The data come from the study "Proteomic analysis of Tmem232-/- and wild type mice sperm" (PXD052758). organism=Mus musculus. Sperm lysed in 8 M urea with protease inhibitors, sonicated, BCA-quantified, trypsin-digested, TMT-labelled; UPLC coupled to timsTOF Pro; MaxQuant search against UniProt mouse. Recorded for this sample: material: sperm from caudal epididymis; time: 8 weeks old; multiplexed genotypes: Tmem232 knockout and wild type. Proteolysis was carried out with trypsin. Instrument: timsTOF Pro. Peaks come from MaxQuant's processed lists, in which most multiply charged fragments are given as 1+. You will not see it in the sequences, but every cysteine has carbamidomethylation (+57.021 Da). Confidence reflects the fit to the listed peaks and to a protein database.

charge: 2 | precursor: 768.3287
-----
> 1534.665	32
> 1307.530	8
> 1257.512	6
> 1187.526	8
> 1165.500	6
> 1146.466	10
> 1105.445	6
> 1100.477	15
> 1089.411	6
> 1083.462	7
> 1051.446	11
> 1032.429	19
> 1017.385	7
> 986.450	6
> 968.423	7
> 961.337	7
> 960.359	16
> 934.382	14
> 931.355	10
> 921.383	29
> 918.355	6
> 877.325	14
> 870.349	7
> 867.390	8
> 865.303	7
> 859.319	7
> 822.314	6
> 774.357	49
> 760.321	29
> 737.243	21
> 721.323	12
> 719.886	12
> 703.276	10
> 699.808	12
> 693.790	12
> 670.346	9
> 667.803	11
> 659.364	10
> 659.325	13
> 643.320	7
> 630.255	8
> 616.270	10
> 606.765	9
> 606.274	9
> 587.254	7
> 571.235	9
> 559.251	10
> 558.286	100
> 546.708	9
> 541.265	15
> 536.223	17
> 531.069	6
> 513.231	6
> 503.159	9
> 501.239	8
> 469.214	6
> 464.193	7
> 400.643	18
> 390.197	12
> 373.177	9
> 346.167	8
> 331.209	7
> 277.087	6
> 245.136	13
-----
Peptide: LEENEM[+15.9949]DTPANEK (0.90)
Calculated monoisotopic mass: 1534.6457 Da | Mass error: -1.9 ppm | Intensity explained: 40% | Bond coverage: 5 of 12 | From protein: Equatorin (Eqtn, Q9D9V2) | Species: Mus musculus | Observed mass: 1534.643 Da
Fragment annotation: 373.177 (y3-NH3), 390.197 (y3), 541.265 (y5-NH3), 558.286 (y5), 659.325 (y6), 703.276 (y12-NH3(2+)), 774.357 (y7), 859.319 (b7-H2O), 877.325 (b7), 921.383 (y8), 960.359 (b8-H2O), 961.337 (b8-NH3), 1032.429 (y9-H2O), 1100.477 (y10-CH4SO), 1146.466 (b10)